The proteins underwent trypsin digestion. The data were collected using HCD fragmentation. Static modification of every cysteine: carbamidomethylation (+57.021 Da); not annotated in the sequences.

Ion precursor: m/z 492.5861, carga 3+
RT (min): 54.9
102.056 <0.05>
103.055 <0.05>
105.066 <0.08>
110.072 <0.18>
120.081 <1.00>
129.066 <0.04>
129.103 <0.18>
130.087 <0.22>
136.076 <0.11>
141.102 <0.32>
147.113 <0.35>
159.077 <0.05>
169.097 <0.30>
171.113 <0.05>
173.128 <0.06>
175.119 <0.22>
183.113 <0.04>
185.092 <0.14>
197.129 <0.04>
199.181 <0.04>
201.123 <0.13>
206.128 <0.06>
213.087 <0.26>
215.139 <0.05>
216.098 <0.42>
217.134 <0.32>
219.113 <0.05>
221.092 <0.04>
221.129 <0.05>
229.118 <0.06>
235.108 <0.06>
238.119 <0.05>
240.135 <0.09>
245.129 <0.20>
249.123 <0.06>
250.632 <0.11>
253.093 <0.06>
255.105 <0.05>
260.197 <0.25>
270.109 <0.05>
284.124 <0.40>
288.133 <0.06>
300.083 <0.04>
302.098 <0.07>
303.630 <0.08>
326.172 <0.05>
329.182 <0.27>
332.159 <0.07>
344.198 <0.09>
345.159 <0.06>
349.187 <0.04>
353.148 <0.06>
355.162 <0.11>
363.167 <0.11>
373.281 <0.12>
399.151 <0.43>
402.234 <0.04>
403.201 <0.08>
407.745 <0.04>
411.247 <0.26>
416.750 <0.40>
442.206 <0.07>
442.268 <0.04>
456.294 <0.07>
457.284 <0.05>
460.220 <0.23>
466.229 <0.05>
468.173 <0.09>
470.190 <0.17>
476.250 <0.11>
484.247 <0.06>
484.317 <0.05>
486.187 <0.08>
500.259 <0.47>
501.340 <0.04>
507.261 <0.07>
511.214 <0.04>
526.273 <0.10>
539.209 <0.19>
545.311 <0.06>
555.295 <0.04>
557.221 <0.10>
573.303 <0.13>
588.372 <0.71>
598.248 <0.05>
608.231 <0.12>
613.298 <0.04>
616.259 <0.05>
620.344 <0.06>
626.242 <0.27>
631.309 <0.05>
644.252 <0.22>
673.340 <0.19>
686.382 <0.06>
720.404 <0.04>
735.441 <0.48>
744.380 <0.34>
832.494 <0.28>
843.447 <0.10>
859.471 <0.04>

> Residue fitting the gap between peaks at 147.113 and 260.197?
The residue matching the gap of 113.084 is leucine or isoleucine (L/I), residue mass 113.084.

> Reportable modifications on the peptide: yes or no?
No, nothing to report.

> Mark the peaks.
147.113 = y1 +K, 260.197 = y2 +L, 373.281 = y3 +I, 501.340 = y4 +Q, 588.372 = y5 +S, 735.441 = y6 +F, 832.494 = y7 +P, 416.750 = y7++, 169.097 = b2 +AP, 240.135 = b3 +A, 355.162 = b4 +D, 470.190 = b5 +D, 557.221 = b6 +S, 644.252 = b7 +S, 129.103 = y1-H2O, 130.087 = y1-NH3, 484.317 = y4-NH3, 407.745 = y7-H2O++, 539.209 = b6-H2O, 626.242 = b7-H2O, 141.102 = a2, 616.259 = a7, 185.092 = SP internal, 216.098 = SQ internal, 217.134 = PF-CO internal, 235.108 = FS internal, 245.129 = PF internal, 284.124 = PAD internal, 302.098 = ADD internal, 329.182 = SQI internal, 332.159 = SPF internal, 345.159 = FSQ-H2O internal, 363.167 = FSQ internal, 399.151 = PADD internal, 442.268 = SQIL internal, 460.220 = PFSQ internal, 476.250 = FSQI internal, 486.187 = PADDS internal, 573.303 = PFSQI internal, 120.081 = immonium F

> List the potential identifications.
APADDSSPFSQILK
Confidence in the match: near certain, 99%

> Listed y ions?
y1, y2, y3, y4, y5, y6 and y7.